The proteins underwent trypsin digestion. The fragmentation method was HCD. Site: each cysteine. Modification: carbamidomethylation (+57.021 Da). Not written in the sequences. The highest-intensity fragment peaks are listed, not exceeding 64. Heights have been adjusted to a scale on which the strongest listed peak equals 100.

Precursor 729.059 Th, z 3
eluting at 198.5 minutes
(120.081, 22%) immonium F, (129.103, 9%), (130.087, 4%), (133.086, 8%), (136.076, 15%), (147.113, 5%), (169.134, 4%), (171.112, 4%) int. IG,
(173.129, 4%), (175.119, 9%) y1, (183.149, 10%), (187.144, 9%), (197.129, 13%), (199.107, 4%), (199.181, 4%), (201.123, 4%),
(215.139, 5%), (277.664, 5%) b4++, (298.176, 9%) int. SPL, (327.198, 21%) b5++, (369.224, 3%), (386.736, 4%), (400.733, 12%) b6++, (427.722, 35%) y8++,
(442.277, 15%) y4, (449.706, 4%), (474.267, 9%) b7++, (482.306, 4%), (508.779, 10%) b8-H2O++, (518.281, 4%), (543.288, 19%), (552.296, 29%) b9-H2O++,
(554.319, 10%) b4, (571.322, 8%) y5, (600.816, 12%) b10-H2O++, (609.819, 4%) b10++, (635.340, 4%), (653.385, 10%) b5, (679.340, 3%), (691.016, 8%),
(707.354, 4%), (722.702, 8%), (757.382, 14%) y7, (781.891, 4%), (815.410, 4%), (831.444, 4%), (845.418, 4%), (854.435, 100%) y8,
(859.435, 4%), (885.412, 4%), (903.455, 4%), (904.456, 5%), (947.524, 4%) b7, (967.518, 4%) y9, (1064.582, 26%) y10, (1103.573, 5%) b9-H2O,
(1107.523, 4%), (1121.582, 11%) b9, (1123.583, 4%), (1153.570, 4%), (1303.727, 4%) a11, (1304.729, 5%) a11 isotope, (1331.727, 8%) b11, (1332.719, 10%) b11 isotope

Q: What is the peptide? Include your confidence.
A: RFLHVFFSSPLPGEEPIGR
Confidence: 99%

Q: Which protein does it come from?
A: E3 ubiquitin-protein ligase TRIP12 (TRIP12, Q14669), residues 1188 to 1206.